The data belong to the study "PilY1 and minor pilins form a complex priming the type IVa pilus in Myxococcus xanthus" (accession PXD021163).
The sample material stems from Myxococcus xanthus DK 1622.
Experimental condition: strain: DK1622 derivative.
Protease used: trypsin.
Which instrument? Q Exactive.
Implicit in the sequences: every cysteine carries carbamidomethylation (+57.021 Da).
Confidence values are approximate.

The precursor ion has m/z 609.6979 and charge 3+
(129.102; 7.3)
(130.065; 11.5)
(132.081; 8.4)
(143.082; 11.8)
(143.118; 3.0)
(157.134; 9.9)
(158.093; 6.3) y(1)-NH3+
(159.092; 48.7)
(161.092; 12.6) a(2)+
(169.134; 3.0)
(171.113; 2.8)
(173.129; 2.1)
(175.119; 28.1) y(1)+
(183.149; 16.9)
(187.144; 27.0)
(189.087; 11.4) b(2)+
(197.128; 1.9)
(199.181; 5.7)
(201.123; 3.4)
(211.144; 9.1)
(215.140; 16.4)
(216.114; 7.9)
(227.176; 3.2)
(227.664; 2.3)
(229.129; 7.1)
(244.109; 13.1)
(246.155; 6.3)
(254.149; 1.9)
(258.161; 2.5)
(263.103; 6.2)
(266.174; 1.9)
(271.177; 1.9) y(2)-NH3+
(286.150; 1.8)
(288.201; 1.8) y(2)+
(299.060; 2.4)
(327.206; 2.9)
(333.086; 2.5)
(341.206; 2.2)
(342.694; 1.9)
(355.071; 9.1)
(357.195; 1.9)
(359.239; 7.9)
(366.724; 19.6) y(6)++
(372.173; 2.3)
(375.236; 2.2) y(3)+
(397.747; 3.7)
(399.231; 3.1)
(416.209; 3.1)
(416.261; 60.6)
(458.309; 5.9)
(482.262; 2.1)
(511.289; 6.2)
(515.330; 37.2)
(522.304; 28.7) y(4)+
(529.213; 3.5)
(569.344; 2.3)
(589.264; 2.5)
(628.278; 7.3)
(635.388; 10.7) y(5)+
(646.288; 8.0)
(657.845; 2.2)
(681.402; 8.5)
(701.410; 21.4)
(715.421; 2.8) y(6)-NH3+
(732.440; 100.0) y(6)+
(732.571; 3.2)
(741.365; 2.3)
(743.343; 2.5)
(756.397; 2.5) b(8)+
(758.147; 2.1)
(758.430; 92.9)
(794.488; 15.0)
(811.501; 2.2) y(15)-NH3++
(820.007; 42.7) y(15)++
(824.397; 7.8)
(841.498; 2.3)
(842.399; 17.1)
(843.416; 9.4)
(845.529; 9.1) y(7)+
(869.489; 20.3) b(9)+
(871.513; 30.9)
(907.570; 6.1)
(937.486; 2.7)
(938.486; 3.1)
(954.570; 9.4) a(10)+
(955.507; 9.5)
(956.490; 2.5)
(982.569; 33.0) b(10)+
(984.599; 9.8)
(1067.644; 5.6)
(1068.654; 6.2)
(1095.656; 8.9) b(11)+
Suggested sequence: STPGRLSGLLLPLFSLR, probability 0.99
Modifications: none
Calculated monoisotopic mass: 1826.0778 Da
Precursor error: -3.2 ppm
Observed mass: 1826.072 Da
Apparently also in the isolation window: TLVCDGPVLLGWVGLAR (3+), giving b(2)+ 215.140, y(2)+ 246.155, y(3)+ 359.239, y(4)+ 416.261, y(5)+ 515.330, b(5)+ 589.264, b(6)+ 646.288, y(6)+ 701.410, b(7)+ 743.343, y(7)+ 758.430, y(8)+ 871.513, y(9)+ 984.599